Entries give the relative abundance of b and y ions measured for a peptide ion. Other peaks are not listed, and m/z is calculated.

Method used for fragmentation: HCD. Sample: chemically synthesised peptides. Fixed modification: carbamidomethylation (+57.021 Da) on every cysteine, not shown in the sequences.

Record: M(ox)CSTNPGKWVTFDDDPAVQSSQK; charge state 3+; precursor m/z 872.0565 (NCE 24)
308.073 | 33.3 "b2"
362.203 | 4.2 "y3"
395.105 | 8.3 "b3"
422.730 | 37.5 "y8++"
449.235 | 25.0 "y4"
539.726 | 37.5 "b9++"
577.294 | 37.5 "y5"
589.260 | 25.0 "b10++"
610.196 | 37.5 "b5"
639.784 | 25.0 "b11++"
668.804 | 8.3 "y12++"
676.362 | 16.7 "y6"
713.318 | 4.2 "b12++"
719.328 | 8.3 "y13++"
747.400 | 4.2 "y7"
770.832 | 16.7 "b13++"
828.345 | 16.7 "b14++"
844.452 | 100.0 "y8"
885.859 | 33.3 "b15++"
892.365 | 12.5 "b8"
959.479 | 29.2 "y9"
969.904 | 4.2 "b17++"
1002.987 | 58.3 "y18++"
1019.438 | 4.2 "b18++"
1060.008 | 12.5 "y19++"
1074.506 | 33.3 "y10"
1078.444 | 4.2 "b9"
1083.467 | 8.3 "b19++"
1110.532 | 12.5 "y20++"
1154.048 | 20.8 "y21++"
1177.513 | 25.0 "b10"
1189.533 | 45.8 "y11"
1336.602 | 33.3 "y12"
1437.649 | 50.0 "y13"

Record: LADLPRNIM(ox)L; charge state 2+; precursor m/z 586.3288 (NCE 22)
132.102 | 13.0 "y1"
185.128 | 27.0 "b2"
279.137 | 22.0 "y2"
300.155 | 51.0 "b3"
380.213 | 4.0 "y6++"
392.221 | 2.0 "y3"
413.239 | 28.0 "b4"
436.755 | 3.0 "y7++"
447.264 | 8.0 "b8++"
494.268 | 6.0 "y8++"
506.264 | 18.0 "y4"
520.781 | 92.0 "b9++"
529.787 | 7.0 "y9++"
662.365 | 4.0 "y5"
666.393 | 2.0 "b6"
759.418 | 100.0 "y6"
780.436 | 3.0 "b7"
872.502 | 11.0 "y7"
893.520 | 24.0 "b8"
987.529 | 42.0 "y8"
1040.556 | 12.0 "b9"
1058.566 | 10.0 "y9"

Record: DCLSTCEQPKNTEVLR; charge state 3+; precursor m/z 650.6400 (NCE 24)
276.065 | 30.0 "b2"
389.149 | 6.0 "b3"
476.181 | 3.0 "b4"
478.780 | 4.0 "y8++"
542.809 | 1.0 "y9++"
607.330 | 2.0 "y10++"
687.346 | 9.0 "y11++"
731.405 | 1.0 "y6"
737.870 | 23.0 "y12++"
781.386 | 100.0 "y13++"
837.928 | 78.0 "y14++"
956.552 | 3.0 "y8"

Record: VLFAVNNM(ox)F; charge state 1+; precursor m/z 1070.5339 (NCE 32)
213.160 | 50.0 "b2"
313.122 | 64.0 "y2"
360.228 | 90.0 "b3"
427.165 | 32.0 "y3"
431.265 | 100.0 "b4"
541.208 | 23.0 "y4"
640.276 | 9.0 "y5"
644.377 | 13.0 "b6"
711.313 | 7.0 "y6"
758.420 | 14.0 "b7"

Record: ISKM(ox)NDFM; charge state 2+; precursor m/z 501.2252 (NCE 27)
150.058 | 59.0 "y1"
201.123 | 20.0 "b2"
297.127 | 20.0 "y2"
329.218 | 4.0 "b3"
353.165 | 31.0 "b6++"
426.700 | 15.0 "b7++"
444.683 | 2.0 "y7++"
476.254 | 2.0 "b4"
590.297 | 4.0 "b5"
673.232 | 4.0 "y5"
705.324 | 49.0 "b6"
801.327 | 34.0 "y6"
852.392 | 26.0 "b7"
888.359 | 100.0 "y7"

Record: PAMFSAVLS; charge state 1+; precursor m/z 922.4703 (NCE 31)
169.097 | 47.0 "b2"
300.138 | 77.0 "b3"
447.206 | 56.0 "b4"
534.238 | 28.0 "b5"
605.275 | 100.0 "b6"
704.344 | 73.0 "b7"
817.428 | 12.0 "b8"

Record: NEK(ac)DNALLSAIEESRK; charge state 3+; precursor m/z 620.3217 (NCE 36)
147.113 | 18.0 "y1"
244.093 | 9.0 "b2"
303.214 | 2.0 "y2"
357.656 | 5.0 "b6++"
381.211 | 7.0 "y6++"
390.246 | 22.0 "y3"
414.198 | 25.0 "b3"
416.730 | 4.0 "y7++"
460.246 | 6.0 "y8++"
516.788 | 6.0 "y9++"
519.289 | 27.0 "y4"
529.225 | 5.0 "b4"
573.330 | 4.0 "y10++"
608.848 | 2.0 "y11++"
643.268 | 8.0 "b5"
648.331 | 66.0 "y5"
665.870 | 2.0 "y12++"
714.305 | 42.0 "b6"
761.415 | 42.0 "y6"
808.436 | 2.0 "y14++"
827.389 | 9.0 "b7"
832.452 | 37.0 "y7"
919.484 | 100.0 "y8"
1032.568 | 47.0 "y9"
1145.652 | 14.0 "y10"
1216.690 | 2.0 "y11"
1330.733 | 3.0 "y12"

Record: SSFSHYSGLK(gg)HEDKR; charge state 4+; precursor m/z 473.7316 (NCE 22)
175.071 | 12.0 "b2"
303.214 | 5.0 "y2"
449.565 | 2.0 "y10+++"
495.252 | 6.0 "y11+++"
524.262 | 16.0 "y12+++"
530.571 | 1.0 "b13+++"
548.797 | 3.0 "y8++"
573.285 | 100.0 "y13+++"
592.313 | 4.0 "y9++"
602.296 | 34.0 "y14+++"
673.844 | 4.0 "y10++"
742.374 | 1.0 "y11++"

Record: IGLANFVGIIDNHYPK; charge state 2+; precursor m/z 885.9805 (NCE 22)
244.166 | 47.0 "y2"
284.197 | 13.0 "b3"
355.234 | 8.0 "b4"
407.229 | 20.0 "y3"
469.277 | 8.0 "b5"
544.288 | 6.0 "y4"
616.345 | 19.0 "b6"
658.331 | 19.0 "y5"
708.867 | 27.0 "y12++"
715.414 | 21.0 "b7"
744.386 | 17.0 "y13++"
772.435 | 9.0 "b8"
773.358 | 23.0 "y6"
800.928 | 14.0 "y14++"
829.438 | 15.0 "y15++"
998.603 | 12.0 "b10"
999.526 | 16.0 "y8"
1056.547 | 100.0 "y9"
1113.630 | 11.0 "b11"
1155.616 | 52.0 "y10"
1302.684 | 27.0 "y11"
1364.732 | 10.0 "b13"
1416.727 | 18.0 "y12"
1487.764 | 6.0 "y13"
1527.795 | 32.0 "b14"

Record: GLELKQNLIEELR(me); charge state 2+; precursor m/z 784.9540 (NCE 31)
171.113 | 37.0 "b2"
189.135 | 11.0 "y1"
300.155 | 67.0 "b3"
302.219 | 24.0 "y2"
413.239 | 13.0 "b4"
431.261 | 9.0 "y3"
541.334 | 2.0 "b5"
560.304 | 21.0 "y4"
578.838 | 32.0 "y9++"
634.348 | 2.0 "b11++"
635.380 | 34.0 "y10++"
669.393 | 13.0 "b6"
673.388 | 26.0 "y5"
690.890 | 9.0 "b12++"
699.901 | 13.0 "y11++"
756.443 | 2.0 "y12++"
783.436 | 6.0 "b7"
786.472 | 20.0 "y6"
896.520 | 6.0 "b8"
900.515 | 57.0 "y7"
1009.604 | 4.0 "b9"
1028.573 | 100.0 "y8"
1138.647 | 1.0 "b10"
1156.668 | 46.0 "y9"
1267.689 | 2.0 "b11"
1269.753 | 9.0 "y10"
1380.773 | 2.0 "b12"
1398.795 | 2.0 "y11"

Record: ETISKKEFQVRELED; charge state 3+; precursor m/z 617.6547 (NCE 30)
134.045 | 80.0 "y1"
231.098 | 35.0 "b2"
263.087 | 10.0 "y2"
344.182 | 2.0 "b3"
482.261 | 3.0 "b8++"
646.828 | 22.0 "y10++"
661.315 | 26.0 "y5"
673.875 | 7.0 "b11++"
687.404 | 3.0 "b6"
710.875 | 26.0 "y11++"
738.396 | 7.0 "b12++"
754.391 | 100.0 "y12++"
760.384 | 41.0 "y6"
794.938 | 25.0 "b13++"
810.933 | 84.0 "y13++"
859.460 | 35.0 "b14++"
861.457 | 18.0 "y14++"
888.442 | 18.0 "y7"
1035.510 | 16.0 "y8"
1164.553 | 11.0 "y9"
1292.648 | 6.0 "y10"

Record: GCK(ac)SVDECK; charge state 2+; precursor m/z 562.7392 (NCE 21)
147.113 | 9.0 "y1"
218.059 | 45.0 "b2"
307.143 | 23.0 "y2"
388.165 | 52.0 "b3"
436.186 | 15.0 "y3"
454.213 | 36.0 "y7++"
475.197 | 12.0 "b4"
534.228 | 18.0 "y8++"
551.213 | 40.0 "y4"
574.265 | 8.0 "b5"
650.281 | 21.0 "y5"
689.292 | 9.0 "b6"
737.313 | 100.0 "y6"
818.335 | 6.0 "b7"
907.419 | 84.0 "y7"
978.366 | 6.0 "b8"